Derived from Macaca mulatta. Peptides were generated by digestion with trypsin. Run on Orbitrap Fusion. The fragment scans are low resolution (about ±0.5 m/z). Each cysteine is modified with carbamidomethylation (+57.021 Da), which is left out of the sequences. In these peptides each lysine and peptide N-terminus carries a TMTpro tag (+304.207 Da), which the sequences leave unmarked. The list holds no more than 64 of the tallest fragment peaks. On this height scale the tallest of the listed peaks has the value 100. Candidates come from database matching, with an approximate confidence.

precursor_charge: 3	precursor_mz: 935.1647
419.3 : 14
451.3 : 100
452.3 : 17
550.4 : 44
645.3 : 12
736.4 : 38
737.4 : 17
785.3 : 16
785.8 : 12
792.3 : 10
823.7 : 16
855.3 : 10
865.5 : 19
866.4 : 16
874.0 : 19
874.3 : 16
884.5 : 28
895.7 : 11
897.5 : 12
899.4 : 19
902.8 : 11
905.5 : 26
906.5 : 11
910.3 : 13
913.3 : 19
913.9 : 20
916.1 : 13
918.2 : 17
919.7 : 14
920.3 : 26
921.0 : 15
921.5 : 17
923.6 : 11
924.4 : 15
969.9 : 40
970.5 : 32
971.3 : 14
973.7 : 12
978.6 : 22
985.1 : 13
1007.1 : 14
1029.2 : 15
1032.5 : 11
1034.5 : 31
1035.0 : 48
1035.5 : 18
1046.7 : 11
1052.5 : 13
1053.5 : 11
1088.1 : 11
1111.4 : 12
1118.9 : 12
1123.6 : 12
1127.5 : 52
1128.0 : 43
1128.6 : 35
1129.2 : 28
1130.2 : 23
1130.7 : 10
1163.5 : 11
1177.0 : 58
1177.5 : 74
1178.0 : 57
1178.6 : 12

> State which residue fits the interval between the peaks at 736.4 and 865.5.
Here the gap is 129.1, a match for glutamate (E) with its residue mass of 129.0.

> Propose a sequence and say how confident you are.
{"NPEFIFACSQAQQLEWVK": "99%"}

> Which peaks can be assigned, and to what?
b1 (419.3), y1 (451.3), y1 iso1 (452.3), y2 (550.4), b3 (645.3), y3 (736.4), y3 iso1 (737.4), b11^2+ (785.3), b4 (792.3), y4 (865.5), b5 (905.5), b5 iso1 (906.5), b13^2+ (913.9), b14^2+ (969.9), y5 (978.6), b15^2+ (1035.0), b6 (1052.5), b7 (1123.6), b16^2+ (1127.5), b17^2+ (1177.5)